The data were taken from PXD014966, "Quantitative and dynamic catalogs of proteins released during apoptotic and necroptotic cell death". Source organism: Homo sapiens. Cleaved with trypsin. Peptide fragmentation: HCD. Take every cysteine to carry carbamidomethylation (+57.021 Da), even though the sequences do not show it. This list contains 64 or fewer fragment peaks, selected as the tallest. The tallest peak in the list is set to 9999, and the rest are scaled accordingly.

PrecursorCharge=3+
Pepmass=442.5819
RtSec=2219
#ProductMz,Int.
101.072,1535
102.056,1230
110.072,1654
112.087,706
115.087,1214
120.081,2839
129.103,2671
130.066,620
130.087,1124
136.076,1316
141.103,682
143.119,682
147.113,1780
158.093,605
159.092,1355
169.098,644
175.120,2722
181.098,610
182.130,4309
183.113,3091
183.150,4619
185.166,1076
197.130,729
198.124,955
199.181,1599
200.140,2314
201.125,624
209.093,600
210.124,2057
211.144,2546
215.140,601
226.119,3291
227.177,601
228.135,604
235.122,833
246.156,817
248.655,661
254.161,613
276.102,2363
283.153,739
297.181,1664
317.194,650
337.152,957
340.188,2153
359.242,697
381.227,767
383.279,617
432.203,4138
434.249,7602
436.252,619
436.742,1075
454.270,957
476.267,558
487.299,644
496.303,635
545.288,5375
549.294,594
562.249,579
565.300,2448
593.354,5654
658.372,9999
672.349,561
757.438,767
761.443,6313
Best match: PLEPQPAPHLAR [99%]
Precursor error: -1.0 ppm
Explained intensity: 34%
Bond coverage: 8 of 11
Source protein: 116 kDa U5 small nuclear ribonucleoprotein component (EFTUD2, Q15029)
Protein positions: 920-931
Taxon: Homo sapiens
Measured neutral mass: 1324.724 Da
Peak labels:
761.443 y7+
593.354 y5+
183.150 a2+
175.120 y1+
211.144 b2+
565.300 b5+
340.188 b3+
297.181 y5++
110.072 immonium H
101.072 immonium Q
102.056 immonium E
436.742 y8-NH3++
246.156 y2+
381.227 y7++
112.087 immonium R-NH3
359.242 y3+
248.655 y4++
496.303 y4+
158.093 y1-NH3+
549.294 y10-H2O++